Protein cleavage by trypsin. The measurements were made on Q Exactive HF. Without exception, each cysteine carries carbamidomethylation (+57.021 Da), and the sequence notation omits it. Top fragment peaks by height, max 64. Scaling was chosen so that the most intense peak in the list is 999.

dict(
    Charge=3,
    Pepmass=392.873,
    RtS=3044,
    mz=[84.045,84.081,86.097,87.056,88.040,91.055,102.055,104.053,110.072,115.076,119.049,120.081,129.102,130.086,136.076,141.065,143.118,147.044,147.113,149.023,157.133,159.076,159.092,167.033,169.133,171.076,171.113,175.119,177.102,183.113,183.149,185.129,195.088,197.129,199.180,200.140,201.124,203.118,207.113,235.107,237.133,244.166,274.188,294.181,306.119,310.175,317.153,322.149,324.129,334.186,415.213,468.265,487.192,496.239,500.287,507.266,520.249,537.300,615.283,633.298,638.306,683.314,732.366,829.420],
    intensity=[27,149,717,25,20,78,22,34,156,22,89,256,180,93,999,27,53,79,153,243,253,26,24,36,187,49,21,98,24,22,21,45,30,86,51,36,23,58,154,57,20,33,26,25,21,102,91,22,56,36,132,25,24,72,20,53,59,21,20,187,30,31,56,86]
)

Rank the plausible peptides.
YAIPVHGEYK
Certainty: 99%
Runners-up: none

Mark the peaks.
y1+ +K	147.113
y2+ +Y	310.175
y4+ +GE	496.239
y5+ +H	633.298
y5++	317.153
y6+ +V	732.366
y7+ +P	829.420
y7++	415.213
b2+ +YA	235.107
y1-H2O+	129.102
y1-NH3+	130.086
y5-H2O+	615.283
a2+	207.113
int AI-CO	157.133
int PV-CO	169.133
int AI	185.129
int HG	195.088
int PV	197.129
int VH	237.133
int HGE-H2O	306.119
int HGE	324.129
int PVH	334.186
int HGEY	487.192
int PVHGE	520.249
int PVHGEY	683.314
Imm-E-H2O	84.045
Imm-K-NH3	84.081
Imm-L/I	86.097
Imm-E	102.055
Imm-H	110.072
Imm-Y	136.076

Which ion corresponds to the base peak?
That peak, m/z 136.076, is Imm-Y: the immonium ion of tyrosine.

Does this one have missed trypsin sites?
There are none.